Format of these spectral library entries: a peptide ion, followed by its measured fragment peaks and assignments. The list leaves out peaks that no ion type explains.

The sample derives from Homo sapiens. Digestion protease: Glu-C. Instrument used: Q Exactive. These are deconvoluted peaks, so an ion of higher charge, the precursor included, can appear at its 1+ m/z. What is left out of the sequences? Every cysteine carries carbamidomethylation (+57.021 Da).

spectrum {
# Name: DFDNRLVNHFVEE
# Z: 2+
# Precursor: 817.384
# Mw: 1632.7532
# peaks
- 120.081 : 23 = imm. F
- 148.060 : 2 = y1
- 201.123 : 2 = internal-VE-CO
- 219.149 : 4 = internal-FV-CO
- 224.114 : 3 = internal-NH-CO
- 229.118 : 5 = internal-VE
- 235.108 : 5 = a2
- 247.144 : 4 = internal-FV
- 252.109 : 4 = internal-NH
- 257.139 : 2 = internal-HF-CO
- 259.092 : 13 = y2-H2O
- 277.103 : 4 = y2
- 285.135 : 3 = internal-HF
- 384.202 : 2 = internal-HFV
- 399.178 : 3 = internal-NHF
- 498.246 : 1 = internal-VNHF
- 513.248 : 2 = internal-HFVE
- 523.241 : 1 = y4
- 547.263 : 1 = b9-H2O(2+)
- 648.273 : 3 = b5
- 660.300 : 3 = y5
- 761.357 : 3 = b6
- 808.381 : 1 = precursor-H2O(2+)
- 832.431 : 4 = a7
- 860.427 : 13 = b7
- 946.475 : 2 = a8
- 974.469 : 48 = b8
- 1083.532 : 66 = a9
- 1094.503 : 14 = b9-NH3
- 1111.527 : 100 = b9
- 1230.600 : 39 = a10
- 1241.568 : 8 = b10-NH3
- 1256.641 : 2 = y10
- 1258.596 : 45 = b10
- 1329.668 : 7 = a11
- 1340.641 : 3 = b11-NH3
- 1357.665 : 19 = b11
- 1371.673 : 1 = y11
- 1469.682 : 3 = b12-NH3
- 1486.705 : 13 = b12
- 1518.733 : 2 = y12
- 1633.753 : 11 = precursor
}
Reliability: near certain, 99%

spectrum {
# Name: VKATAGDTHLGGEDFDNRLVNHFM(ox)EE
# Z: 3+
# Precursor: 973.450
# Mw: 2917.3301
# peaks
- 228.134 : 19 = internal-LGG
- 228.171 : 21 = b2
- 295.111 : 9 = internal-FM(ox)
- 299.208 : 15 = b3
- 424.136 : 15 = y3
- 571.206 : 10 = y4
- 643.341 : 13 = b7
- 708.266 : 14 = y5
- 822.309 : 16 = y6
- 994.535 : 10 = b10
- 1087.983 : 12 = y18(2+)
- 1240.606 : 9 = y10-CH4SO
- 1304.606 : 25 = y10
- 1352.643 : 12 = b14
- 1502.700 : 10 = y12-CH4SO
- 1566.700 : 19 = y12
- 1614.742 : 14 = b16
- 1860.814 : 19 = y16-CH4SO
- 1924.812 : 31 = y16
- 1973.899 : 13 = y17-CH4SO
- 1997.959 : 10 = b19
- 2037.895 : 19 = y17
- 2097.038 : 20 = b20
- 2110.956 : 10 = y18-CH4SO
- 2211.071 : 29 = b21
- 2276.002 : 33 = y19
- 2320.143 : 13 = a22
- 2330.114 : 14 = b22-H2O
- 2348.142 : 44 = b22
- 2384.051 : 23 = y21-CH4SO
- 2448.045 : 34 = y21
- 2455.090 : 23 = y22-CH4SO
- 2467.210 : 20 = a23
- 2495.205 : 26 = b23
- 2519.086 : 32 = y22
- 2556.138 : 31 = y23-CH4SO
- 2603.115 : 11 = y23-NH3
- 2620.135 : 46 = y23
- 2627.174 : 69 = y24-CH4SO
- 2642.256 : 30 = b24
- 2673.158 : 27 = y24-H2O
- 2691.173 : 100 = y24
- 2707.289 : 9 = b25-CH4SO
- 2755.272 : 21 = y25-CH4SO
- 2771.285 : 10 = b25
- 2819.269 : 37 = y25
- 2918.333 : 96 = precursor
}
Reliability: near certain, 99%

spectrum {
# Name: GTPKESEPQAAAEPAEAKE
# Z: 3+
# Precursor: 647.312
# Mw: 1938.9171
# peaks
- 141.102 : 3 = internal-PA-CO
- 143.081 : 8 = internal-AA
- 148.060 : 10 = y1
- 159.076 : 16 = b2
- 169.097 : 12 = internal-PA
- 198.124 : 5 = internal-PQ-CO
- 200.139 : 7 = internal-AK
- 201.087 : 15 = internal-AE
- 214.118 : 4 = internal-AAA
- 226.118 : 27 = internal-PQ
- 226.154 : 9 = internal-PK
- 272.123 : 6 = internal-AAE
- 276.155 : 15 = y2
- 297.155 : 10 = internal-PQA
- 298.139 : 19 = internal-AEP
- 347.191 : 16 = y3
- 368.192 : 4 = internal-PQAA
- 369.176 : 27 = internal-AAEP
- 476.235 : 10 = y4
- 497.271 : 19 = internal-PAEAK
- 547.271 : 4 = y5
- 571.272 : 30 = internal-PKESE
- 626.314 : 3 = y6-H2O
- 640.290 : 5 = b13-NH3(2+)
- 644.324 : 100 = y6
- 668.322 : 9 = internal-PKESEP
- 711.331 : 23 = b7-H2O
- 729.340 : 42 = b7
- 755.354 : 12 = y7-H2O
- 773.366 : 12 = y7
- 808.383 : 8 = b8-H2O
- 844.403 : 31 = y8
- 915.441 : 25 = y9
- 936.442 : 18 = b9-H2O
- 954.450 : 22 = b9
- 986.477 : 25 = y10
- 1007.477 : 19 = b10-H2O
- 1025.486 : 24 = b10
- 1078.515 : 8 = b11-H2O
- 1096.520 : 7 = b11
}
Reliability: near certain, 99%